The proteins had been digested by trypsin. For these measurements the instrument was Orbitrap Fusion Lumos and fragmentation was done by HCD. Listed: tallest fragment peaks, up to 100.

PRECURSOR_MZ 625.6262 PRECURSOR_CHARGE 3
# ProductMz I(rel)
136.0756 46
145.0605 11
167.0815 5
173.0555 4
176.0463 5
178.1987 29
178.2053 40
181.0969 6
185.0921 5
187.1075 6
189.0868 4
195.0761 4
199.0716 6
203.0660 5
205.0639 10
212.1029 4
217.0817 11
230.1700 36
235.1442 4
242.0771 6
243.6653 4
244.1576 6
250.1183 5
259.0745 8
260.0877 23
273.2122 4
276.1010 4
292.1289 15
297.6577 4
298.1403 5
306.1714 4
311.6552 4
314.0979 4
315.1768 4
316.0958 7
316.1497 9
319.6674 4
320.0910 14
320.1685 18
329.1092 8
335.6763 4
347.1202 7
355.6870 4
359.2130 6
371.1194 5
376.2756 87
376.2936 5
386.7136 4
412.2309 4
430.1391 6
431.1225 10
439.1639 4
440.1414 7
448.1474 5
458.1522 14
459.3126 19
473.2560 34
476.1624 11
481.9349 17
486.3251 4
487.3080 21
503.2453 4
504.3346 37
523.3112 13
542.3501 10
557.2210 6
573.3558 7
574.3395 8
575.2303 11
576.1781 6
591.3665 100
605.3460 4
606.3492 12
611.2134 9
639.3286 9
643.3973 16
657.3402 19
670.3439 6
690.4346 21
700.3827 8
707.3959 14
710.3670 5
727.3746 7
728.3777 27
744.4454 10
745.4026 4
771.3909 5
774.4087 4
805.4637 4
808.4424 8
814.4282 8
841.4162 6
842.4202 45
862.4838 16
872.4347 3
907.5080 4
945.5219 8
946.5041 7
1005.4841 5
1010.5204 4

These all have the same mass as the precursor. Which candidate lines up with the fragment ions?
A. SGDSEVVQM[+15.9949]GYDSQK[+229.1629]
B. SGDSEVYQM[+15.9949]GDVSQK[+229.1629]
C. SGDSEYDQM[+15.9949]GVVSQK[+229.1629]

Option B.

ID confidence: 99%
Assigned peaks:
  136.0756 imm(Y)
  145.0605 b2
  230.1700 whole tag
  242.0771 b3-H2O
  244.1576 y2-NH3^2
  260.0877 b3
  298.1403 internal SEV-H2O
  316.1497 internal SEV
  320.0910 internal M[+15.9949]GD
  329.1092 b4-H2O
  347.1202 b4
  376.2756 y1
  439.1639 internal YQM[+15.9949]
  448.1474 internal QM[+15.9949]GD
  458.1522 b5-H2O
  476.1624 b5
  486.3251 y2-H2O
  487.3080 y2-NH3
  504.3346 y2
  557.2210 b6-H2O
  573.3558 y3-H2O
  574.3395 y3-NH3
  575.2303 b6
  591.3665 y3
  690.4346 y4
  805.4637 y5
  862.4838 y6
  945.5219 y7-CH4SO